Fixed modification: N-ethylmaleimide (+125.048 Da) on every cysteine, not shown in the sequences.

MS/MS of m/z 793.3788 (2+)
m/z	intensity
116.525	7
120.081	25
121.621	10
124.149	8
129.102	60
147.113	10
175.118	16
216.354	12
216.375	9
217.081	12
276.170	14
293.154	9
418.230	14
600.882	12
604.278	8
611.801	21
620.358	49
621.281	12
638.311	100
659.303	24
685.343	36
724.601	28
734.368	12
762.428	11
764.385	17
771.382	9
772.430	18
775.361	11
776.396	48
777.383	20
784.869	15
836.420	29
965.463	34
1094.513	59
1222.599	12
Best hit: TDFKEESEPGYKR
Est. probability: 99%
Modifications: none | Chemical formula: C69H104N18O25 | Calculated monoisotopic mass: 1584.7420 Da | Precursor mass error: +0.7 ppm | Matched intensity: 42% | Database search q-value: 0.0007 | Measured neutral mass: 1584.743 Da | Residues whose order the peaks leave open: T1-D2, S7-E8, P9-K12
Assigned peaks: 120.081 immonium F, 175.118 y1, 217.081 b2, 276.170 int(FK), 611.801 y10²⁺, 620.358 y5, 621.281 b5, 685.343 y11²⁺, 784.869 parent-NH3²⁺, 836.420 y7, 965.463 y8, 1094.513 y9, 1222.599 y10

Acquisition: The sample was obtained from Rattus norvegicus. Sample conditions: material: cardiac mitochondria; treatment: ex vivo ischemia-reperfusion; medium: hyperglycemic Krebs-Henseleit buffer. The digest was prepared with trypsin. Recorded on Q Exactive HF.